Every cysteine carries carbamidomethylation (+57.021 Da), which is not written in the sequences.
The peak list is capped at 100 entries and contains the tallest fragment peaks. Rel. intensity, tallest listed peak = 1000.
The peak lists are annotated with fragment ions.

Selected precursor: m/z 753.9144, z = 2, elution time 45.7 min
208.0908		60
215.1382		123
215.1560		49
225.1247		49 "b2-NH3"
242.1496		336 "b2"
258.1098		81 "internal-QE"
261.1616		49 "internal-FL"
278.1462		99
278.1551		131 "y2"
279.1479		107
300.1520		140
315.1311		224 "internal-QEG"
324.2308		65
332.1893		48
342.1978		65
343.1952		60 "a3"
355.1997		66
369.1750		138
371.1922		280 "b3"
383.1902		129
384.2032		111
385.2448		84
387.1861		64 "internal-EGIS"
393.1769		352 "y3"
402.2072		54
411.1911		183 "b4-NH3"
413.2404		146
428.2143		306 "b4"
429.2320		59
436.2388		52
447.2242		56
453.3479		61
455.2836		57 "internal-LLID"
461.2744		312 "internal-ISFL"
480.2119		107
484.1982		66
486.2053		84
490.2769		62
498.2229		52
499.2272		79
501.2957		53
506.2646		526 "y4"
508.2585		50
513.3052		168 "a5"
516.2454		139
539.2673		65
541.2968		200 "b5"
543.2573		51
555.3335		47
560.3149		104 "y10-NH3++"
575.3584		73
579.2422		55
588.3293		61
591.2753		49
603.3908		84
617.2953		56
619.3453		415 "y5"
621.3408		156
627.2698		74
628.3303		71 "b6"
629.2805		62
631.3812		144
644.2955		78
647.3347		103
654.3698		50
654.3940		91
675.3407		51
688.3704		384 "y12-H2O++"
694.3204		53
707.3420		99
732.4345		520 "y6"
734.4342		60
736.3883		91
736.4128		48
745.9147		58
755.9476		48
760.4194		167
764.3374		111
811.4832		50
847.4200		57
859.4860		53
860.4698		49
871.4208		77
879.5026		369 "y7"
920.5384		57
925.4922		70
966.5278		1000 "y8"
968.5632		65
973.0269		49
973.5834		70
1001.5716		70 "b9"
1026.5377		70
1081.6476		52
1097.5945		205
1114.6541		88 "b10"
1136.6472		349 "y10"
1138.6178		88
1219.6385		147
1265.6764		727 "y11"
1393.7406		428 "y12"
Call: IQEGISFLLIDMK
Chance of being right: 99%
Bonds covered: 11 of 12; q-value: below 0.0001; From protein: Acyl-CoA dehydrogenase (CCNA_01368, A0A0H3C7R5); Species: Caulobacter vibrioides; Observed mass: 1505.814 Da; Order taken from the database: M12-K13

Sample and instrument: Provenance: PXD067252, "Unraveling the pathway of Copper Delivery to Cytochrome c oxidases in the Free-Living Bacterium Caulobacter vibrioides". The material is from Caulobacter vibrioides NA1000. Digested with trypsin. Mass spectrometer used: timsTOF Pro.